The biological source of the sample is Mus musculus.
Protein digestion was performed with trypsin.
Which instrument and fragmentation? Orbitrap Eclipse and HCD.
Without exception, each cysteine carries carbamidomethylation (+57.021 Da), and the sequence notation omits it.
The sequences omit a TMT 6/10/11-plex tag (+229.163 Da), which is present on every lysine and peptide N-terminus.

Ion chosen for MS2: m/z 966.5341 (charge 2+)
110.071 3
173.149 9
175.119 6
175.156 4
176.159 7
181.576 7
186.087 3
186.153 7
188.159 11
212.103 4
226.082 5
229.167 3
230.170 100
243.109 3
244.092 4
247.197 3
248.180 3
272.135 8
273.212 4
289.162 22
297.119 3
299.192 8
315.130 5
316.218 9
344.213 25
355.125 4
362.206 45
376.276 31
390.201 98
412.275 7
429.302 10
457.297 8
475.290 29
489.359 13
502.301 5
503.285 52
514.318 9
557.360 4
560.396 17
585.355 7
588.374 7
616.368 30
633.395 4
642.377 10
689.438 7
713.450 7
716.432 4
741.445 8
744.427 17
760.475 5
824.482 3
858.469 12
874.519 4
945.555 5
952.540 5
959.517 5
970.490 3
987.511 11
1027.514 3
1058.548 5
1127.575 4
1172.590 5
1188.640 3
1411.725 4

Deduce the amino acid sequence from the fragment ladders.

Precursor m/z 966.5341 at 2+ works out to 1931.054 Da neutral mass.

y ladder, starting at 19.018 for water plus a proton, read from the C-terminus:
y1 376.276: +357.258 = K(+229.16)
y2 489.359: +113.083 = L/I
y3 560.396: +71.037 = A
y4 689.438: +129.042 = E
y5 760.475: +71.037 = A
y6 874.519: +114.044 = N
y7 945.555: +71.036 = A
y9 1188.640: +243.085 = tentatively D + Q, or E + N, or G + W, order unknown
What remains between the final y ion and the whole peptide (MH+)? 743.42 = an unassigned stretch

We read the b series from the N-terminus, starting from a proton (1.007):
b1 390.201: +389.194 = C(+57.02) with the terminal +229.16
b2 503.285: +113.084 = L/I
b3 616.368: +113.083 = L/I
b4 744.427: +128.059 = Q
b5 858.469: +114.042 = N
b6 987.511: +129.042 = E
b7 1058.548: +71.037 = A
b8 1172.590: +114.042 = N

The peptide comes out as CIIQNEANAEALK, calculated mass 1931.055 Da. The ladders do not distinguish L from I.

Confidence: 0.99
Fragment matches:
376.276 y1
489.359 y2
560.396 y3
689.438 y4
760.475 y5
874.519 y6
945.555 y7
1188.640 y9
390.201 b1
503.285 b2
616.368 b3
744.427 b4
858.469 b5
987.511 b6
1058.548 b7
1172.590 b8
970.490 b6-NH3
362.206 a1
475.290 a2
588.374 a3
716.432 a4
959.517 a6
186.087 internal-AN
226.082 internal-NE-H2O
243.109 internal-QN
244.092 internal-NE
297.119 internal-NEA-H2O
315.130 internal-NEA
230.170 tag ion